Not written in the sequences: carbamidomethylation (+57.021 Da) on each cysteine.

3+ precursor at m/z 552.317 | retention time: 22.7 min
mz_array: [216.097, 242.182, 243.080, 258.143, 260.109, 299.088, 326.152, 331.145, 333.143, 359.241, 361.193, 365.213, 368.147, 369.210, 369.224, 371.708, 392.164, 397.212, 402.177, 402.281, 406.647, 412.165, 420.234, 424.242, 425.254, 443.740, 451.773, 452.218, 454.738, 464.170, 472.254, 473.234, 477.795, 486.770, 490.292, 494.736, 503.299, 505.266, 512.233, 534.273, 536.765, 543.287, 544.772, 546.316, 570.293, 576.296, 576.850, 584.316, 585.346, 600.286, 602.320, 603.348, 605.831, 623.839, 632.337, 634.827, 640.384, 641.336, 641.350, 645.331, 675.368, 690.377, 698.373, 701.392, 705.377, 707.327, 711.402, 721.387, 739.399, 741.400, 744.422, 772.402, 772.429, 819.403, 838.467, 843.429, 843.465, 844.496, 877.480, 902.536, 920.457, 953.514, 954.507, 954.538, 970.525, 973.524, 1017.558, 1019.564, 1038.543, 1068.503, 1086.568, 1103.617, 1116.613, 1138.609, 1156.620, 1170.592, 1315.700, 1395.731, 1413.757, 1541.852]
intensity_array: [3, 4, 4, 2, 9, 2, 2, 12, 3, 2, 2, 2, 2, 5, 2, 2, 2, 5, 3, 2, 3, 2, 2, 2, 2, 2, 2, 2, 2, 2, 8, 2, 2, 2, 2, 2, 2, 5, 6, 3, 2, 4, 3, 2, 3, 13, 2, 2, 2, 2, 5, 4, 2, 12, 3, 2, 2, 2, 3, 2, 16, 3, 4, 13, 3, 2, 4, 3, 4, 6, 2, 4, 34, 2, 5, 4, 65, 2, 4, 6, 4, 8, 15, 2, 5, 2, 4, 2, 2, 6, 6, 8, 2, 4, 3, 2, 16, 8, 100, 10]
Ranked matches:
#1 IKPAEVDKVVAETQK	99%
Modifications: none
Calculated monoisotopic mass: 1653.9301 Da
Explained intensity: 31%
Bond coverage: 8 of 14
Species: Caulobacter vibrioides
Order not shown by the fragments: P3-E5, K8-V9, E12-K15
Interpreted peaks:
- y4, 505.266
- y5, 576.296
- y6, 675.368
- y8, 902.536
- y8 2+, 451.773
- y9, 1017.558
- y10, 1116.613
- y13, 1413.757
- y14, 1541.852
- b2, 242.182
- y2-NH3, 258.143
- y13-H2O, 1395.731
- y13-H2O 2+, 698.373
- parent-H2O 3+, 546.316
- internal-PAEVD, 512.233
Apparently also in the isolation window: MQAAVNEALR, 2+, precursor 551.79. Ions: b2 260.109, b3 331.145, y3 359.241, b4 402.177, y6 701.392, y7 772.429, y8 843.465

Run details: The sample under study is from Caulobacter vibrioides NA1000. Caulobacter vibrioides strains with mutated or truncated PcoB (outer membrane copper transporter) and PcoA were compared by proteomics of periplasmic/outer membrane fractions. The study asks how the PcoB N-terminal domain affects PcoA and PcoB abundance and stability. Experimental condition: strain: NA1000; medium: PYE. Protease for the digest: trypsin. Instrument = timsTOF Pro.